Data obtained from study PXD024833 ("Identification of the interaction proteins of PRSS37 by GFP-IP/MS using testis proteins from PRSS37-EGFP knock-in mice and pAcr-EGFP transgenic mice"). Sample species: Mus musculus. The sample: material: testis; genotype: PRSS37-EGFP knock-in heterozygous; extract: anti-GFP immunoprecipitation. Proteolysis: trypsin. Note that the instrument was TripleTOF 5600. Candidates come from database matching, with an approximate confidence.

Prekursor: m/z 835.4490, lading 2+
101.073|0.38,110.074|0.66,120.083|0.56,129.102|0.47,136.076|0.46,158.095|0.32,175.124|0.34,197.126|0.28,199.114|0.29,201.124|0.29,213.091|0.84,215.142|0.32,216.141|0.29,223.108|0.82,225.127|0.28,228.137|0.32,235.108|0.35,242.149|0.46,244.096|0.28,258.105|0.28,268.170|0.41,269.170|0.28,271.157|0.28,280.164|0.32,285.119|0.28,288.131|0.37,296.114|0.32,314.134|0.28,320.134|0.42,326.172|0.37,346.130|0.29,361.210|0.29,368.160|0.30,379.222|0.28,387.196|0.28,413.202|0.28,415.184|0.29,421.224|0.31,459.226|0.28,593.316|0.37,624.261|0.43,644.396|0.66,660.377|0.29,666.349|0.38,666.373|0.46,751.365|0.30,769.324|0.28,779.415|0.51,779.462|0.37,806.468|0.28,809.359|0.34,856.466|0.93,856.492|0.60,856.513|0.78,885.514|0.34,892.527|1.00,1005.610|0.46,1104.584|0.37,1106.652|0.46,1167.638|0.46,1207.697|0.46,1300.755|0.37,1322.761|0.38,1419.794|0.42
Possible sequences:
- SYPDTTILLQSIYR - 90%
Molecular formula: C76H120N18O24 | Calculated mass: 1668.8723 Da | Precursor error: +6.7 ppm | Matched intensity: 18% | Backbone bonds with an ion: 6 of 13 | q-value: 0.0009 | Protein: Coiled-coil domain containing 152 (Ccdc152, E9PX14) | Neutral mass: 1668.883 Da
Fragment matches:
ion	m/z
imm Y	136.076
y1-NH3	158.095
a2	223.108
y5	666.349
y7	892.527
y8	1005.610
y9	1106.652
y10	1207.697
y12	1419.794